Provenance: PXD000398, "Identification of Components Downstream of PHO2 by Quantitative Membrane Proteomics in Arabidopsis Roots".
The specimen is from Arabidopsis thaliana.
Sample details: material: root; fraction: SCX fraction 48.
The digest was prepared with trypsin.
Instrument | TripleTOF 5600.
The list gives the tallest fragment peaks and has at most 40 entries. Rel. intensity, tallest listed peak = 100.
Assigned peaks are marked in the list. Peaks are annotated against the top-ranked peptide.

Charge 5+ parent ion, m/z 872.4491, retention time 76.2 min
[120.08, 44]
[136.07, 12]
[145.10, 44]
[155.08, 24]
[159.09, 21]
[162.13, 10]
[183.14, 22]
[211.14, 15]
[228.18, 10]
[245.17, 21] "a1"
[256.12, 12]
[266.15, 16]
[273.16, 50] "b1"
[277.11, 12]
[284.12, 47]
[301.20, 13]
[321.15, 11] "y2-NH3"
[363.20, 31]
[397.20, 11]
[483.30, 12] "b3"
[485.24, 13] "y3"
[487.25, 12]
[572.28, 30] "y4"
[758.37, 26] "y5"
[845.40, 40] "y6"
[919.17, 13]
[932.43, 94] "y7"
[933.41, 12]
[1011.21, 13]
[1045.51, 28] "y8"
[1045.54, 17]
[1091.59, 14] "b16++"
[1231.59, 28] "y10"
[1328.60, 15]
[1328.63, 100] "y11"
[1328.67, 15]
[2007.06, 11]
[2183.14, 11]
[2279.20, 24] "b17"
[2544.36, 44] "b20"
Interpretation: [iTRAQ4plex]-QPIGTSAQSTDK[iTRAQ4plex]DYK[iTRAQ4plex]EPPPAPLFEPGELSSWSFYR
Certainty: 90%
Not ruled out: -
Mods: an iTRAQ 4-plex tag on the N-terminus, an iTRAQ 4-plex tag on K12 and an iTRAQ 4-plex tag on K15 | Chemical formula: C191[13C]9H297N46[15N]3O60 | Intensity explained: 54% | Measured neutral mass: 4357.209 Da